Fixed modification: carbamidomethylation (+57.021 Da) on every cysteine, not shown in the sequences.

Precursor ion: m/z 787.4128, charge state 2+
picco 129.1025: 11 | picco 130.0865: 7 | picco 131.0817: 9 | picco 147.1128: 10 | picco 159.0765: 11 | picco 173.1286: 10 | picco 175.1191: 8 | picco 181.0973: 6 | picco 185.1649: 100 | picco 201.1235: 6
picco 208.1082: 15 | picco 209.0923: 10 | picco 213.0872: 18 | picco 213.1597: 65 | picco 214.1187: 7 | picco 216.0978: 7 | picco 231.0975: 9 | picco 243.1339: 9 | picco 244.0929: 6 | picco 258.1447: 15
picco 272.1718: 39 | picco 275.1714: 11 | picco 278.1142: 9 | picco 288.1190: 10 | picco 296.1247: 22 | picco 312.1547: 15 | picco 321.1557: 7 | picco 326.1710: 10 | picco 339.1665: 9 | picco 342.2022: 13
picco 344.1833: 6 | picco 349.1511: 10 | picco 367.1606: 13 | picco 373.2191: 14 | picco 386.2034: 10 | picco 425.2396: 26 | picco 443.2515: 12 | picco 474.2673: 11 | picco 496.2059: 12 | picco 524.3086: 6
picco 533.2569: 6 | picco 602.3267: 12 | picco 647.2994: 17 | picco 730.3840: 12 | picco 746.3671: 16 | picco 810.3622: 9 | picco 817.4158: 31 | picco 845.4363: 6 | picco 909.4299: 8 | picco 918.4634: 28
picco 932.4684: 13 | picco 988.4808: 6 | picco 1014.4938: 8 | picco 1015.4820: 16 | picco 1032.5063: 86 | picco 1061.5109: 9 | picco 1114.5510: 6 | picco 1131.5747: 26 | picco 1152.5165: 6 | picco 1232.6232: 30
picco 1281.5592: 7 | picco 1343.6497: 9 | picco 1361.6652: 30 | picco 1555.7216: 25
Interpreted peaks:
int(TV-CO) 173.1286
y1 175.1191
a2 185.1649
int(TV) 201.1235
int(ET-H2O) 213.0872
b2 213.1597
int(VN) 214.1187
int(NT) 216.0978
int(ET) 231.0975
int(IE) 243.1339
y2 272.1718
int(IET-H2O) 326.1710
b3 342.2022
int(IET) 344.1833
y3 373.2191
b4-H2O 425.2396
b4 443.2515
y4 474.2673
b5-H2O 524.3086
y5 602.3267
y6 730.3840
y7 817.4158
y8 918.4634
y9-H2O 1014.4938
y9-NH3 1015.4820
y9 1032.5063
y10-NH3 1114.5510
y10 1131.5747
y11 1232.6232
y12-H2O 1343.6497
y12 1361.6652
First choice: VIETVNTSQQTTPR 99%
PTMs: none
Error: +0.2 ppm
Bond coverage: 12 of 13
Measured neutral mass: 1572.811 Da
Order not fixed by the main ion series: V1-I2

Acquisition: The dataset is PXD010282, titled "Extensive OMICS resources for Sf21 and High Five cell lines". Organisms in this study: Spodoptera frugiperda and Trichoplusia ni. Experimental condition: strain: Sf21; material: cells; extract: tryptic peptides, high pH reversed-phase prefractionated; method: MaxQuant Andromeda peak list, HCD FTMS. Cleavage enzyme: trypsin. Multiply charged fragments may be listed at their singly charged m/z, since the data were charge-deconvoluted.